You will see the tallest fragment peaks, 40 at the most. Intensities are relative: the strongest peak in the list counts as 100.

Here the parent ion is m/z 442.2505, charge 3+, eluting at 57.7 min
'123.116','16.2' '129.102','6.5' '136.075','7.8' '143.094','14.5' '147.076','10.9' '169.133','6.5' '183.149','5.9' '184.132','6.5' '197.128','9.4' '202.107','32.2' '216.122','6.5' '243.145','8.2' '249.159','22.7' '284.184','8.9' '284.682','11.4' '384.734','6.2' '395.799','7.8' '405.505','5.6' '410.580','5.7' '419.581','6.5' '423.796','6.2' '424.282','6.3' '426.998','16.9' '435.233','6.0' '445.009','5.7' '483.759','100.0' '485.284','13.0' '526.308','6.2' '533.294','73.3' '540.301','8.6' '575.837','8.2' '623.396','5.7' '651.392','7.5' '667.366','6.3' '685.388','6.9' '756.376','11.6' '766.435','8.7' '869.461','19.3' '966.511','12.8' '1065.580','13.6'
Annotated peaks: 147.076 is y2 | 197.128 is b2 | 766.435 is b6 | 1065.580 is b9 | 533.294 is b9(2+) | 169.133 is a2 | 667.366 is int(PLYRH) | 136.075 is imm. Y
Leading candidate: VPLYRHIADLAG 90%
Mods: none; Molecular formula: C61H97N17O16; Calculated monoisotopic mass: 1323.7299 Da; Mass error: -0.2 ppm; Share of listed intensity explained: 25%; Bonds covered: 4 of 11; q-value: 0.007; Residues the ladder does not order: V1-P2, L3-H6, I7-D9, A11-G12

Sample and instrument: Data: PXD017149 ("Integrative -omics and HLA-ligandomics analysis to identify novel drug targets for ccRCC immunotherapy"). Derived from Homo sapiens. Sample conditions: material: tumor tissue; clinical group: clear cell renal cell carcinoma; extract: HLA class II peptides (Tü39 and L243 immunoprecipitation). The experiment did not involve protease digestion of the sample. Note that the data were acquired on LTQ Orbitrap with HCD fragmentation.